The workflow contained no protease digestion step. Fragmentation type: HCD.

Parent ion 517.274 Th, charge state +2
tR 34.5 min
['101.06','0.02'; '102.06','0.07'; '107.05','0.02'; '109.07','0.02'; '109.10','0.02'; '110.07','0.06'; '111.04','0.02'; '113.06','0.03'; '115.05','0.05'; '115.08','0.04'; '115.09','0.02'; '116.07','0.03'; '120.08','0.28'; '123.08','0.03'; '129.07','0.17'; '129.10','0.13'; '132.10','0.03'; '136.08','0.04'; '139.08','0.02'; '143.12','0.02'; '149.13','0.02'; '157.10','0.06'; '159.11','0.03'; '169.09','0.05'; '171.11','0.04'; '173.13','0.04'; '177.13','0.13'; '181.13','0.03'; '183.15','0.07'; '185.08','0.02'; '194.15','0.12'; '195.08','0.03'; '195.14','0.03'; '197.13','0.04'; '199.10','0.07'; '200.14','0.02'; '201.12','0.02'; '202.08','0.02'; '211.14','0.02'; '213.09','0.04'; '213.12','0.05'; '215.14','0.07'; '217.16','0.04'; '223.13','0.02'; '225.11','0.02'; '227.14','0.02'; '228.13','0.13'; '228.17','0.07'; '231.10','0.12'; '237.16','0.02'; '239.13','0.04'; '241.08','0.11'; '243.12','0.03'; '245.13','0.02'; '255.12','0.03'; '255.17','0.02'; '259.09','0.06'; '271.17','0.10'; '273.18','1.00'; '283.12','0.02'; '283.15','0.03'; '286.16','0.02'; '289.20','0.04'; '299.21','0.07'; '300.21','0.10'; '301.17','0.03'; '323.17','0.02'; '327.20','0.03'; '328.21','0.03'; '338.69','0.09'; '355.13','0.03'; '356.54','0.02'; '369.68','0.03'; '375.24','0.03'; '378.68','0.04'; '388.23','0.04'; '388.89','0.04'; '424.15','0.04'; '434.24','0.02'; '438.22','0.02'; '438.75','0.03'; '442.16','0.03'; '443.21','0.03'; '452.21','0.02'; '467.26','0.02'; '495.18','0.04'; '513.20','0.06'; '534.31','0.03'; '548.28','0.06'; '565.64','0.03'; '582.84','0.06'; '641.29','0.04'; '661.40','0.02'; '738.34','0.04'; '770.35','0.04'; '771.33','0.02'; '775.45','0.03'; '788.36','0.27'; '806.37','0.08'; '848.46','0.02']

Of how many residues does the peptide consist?
9 amino acid residues.

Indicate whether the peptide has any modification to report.
Yes, modified as follows: amidation on the C-terminus.

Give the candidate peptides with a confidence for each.
EENSAKFPI-[Amidated]
Match confidence: 99%

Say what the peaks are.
{"F immonium": 120.08, "b7-18": 788.36, "a2": 231.10, "b2-18": 241.08, "b7": 806.37, "y2": 228.17, "a1": 102.06, "b2": 259.09, "b5-18": 513.20, "b6-18": 641.29, "y7(2+)": 388.23, "b3-18": 355.13, "b8-18(2+)": 443.21, "b4-18": 442.16, "y7": 775.45, "y3": 375.24, "internal SAKF": 434.24, "b8(2+)": 452.21, "y6": 661.40}

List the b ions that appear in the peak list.
b2, b7 and b8.

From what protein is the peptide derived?
Pro-MCH (Pmch, P56942), residues 135 to 143.

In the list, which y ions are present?
y2, y3, y6 and y7.